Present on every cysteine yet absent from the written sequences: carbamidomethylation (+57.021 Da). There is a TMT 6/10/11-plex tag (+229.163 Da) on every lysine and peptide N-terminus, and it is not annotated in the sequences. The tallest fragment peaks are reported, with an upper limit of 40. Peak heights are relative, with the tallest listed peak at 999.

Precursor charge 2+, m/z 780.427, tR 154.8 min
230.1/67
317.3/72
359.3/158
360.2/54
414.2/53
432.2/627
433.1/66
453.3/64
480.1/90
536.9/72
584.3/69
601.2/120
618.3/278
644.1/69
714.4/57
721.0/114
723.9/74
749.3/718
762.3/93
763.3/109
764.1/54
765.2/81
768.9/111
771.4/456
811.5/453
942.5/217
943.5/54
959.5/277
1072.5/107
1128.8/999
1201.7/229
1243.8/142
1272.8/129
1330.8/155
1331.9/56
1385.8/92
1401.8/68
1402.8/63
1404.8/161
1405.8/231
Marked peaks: y3 +ALR at 359.3; y5 +LE at 601.2; y6 +L at 714.4; y7 +P at 811.5; y8 +M at 942.5; y9 +W at 1128.8; y10 +D at 1243.8; b1 +S at 317.3; b2 +D at 432.2; b3 +W at 618.3; b4 +M at 749.3; b6 +PL at 959.5; b7 +L at 1072.5; b8 +E at 1201.7; b9 +A at 1272.8; b10 +L at 1385.8; y5-NH3 at 584.3; b2-H2O at 414.2; parent-H2O++ at 771.4; y3 M+1 at 360.2; b2 M+1 at 433.1; y8 M+1 at 943.5
Likeliest peptide: SDWMPLLEALR
How sure: confident, 99%
Modified residues: only the fixed ones | Theoretical neutral mass: 1558.8380 Da | Intensity explained: 76% | Bond coverage: 10 of 10 | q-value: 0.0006 | Protein: DExH-box ATP-dependent RNA helicase DExH11 (PAPYR_3810, A0ABQ8UNQ2) | Organism: Paratrimastix pyriformis | Neutral mass: 1558.839 Da

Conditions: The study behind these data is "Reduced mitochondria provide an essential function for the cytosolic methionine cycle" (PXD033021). Sampled organism(s): Paratrimastix pyriformis. The proteins were cleaved with trypsin. Run on Orbitrap Fusion, fragmented with CID. The fragment scans are low resolution (about ±0.5 m/z).